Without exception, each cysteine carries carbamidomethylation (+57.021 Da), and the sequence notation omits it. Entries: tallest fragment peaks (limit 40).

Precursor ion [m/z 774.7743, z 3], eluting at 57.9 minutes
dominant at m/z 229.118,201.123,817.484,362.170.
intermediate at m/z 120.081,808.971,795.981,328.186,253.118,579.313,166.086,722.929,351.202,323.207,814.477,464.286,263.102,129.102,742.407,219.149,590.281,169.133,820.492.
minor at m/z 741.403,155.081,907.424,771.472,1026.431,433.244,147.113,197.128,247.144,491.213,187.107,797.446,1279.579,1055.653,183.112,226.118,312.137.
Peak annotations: y1 +K 147.11 | y7 814.48 | y9 +LK 1055.65 | y15++ 817.48 | b2 +VE 229.12 | b3 +V 328.19 | b5 +FD 590.28 | y1-H2O 129.10 | y7-NH3 797.45 | y15-NH3++ 808.97 | a2 201.12 | internal PG 155.08 | internal VP-CO 169.13 | internal VP 197.13 | internal VF-CO 219.15 | internal VF 247.14 | internal FD 263.10 | internal VPGP 351.20 | internal VFD 362.17 | internal PGPVL 464.29 | internal EVFD 491.21 | internal PGPVLD 579.31 | immonium F 120.08
Proposed peptides: {"VEVFDVPGPVLDLKPVVTNR(cit)K": "less likely, 15%", "VEVFDVPGPVLDLKPVVTN(deam)RK": "less likely, 15%", "something else": "more likely than not, 70%"}

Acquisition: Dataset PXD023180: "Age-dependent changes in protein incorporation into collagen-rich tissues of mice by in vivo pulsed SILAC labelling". The material is from Mus musculus. Conditions of this sample: treatment: pulsed SILAC heavy lysine diet. Digested with trypsin. Fragmentation technique: HCD.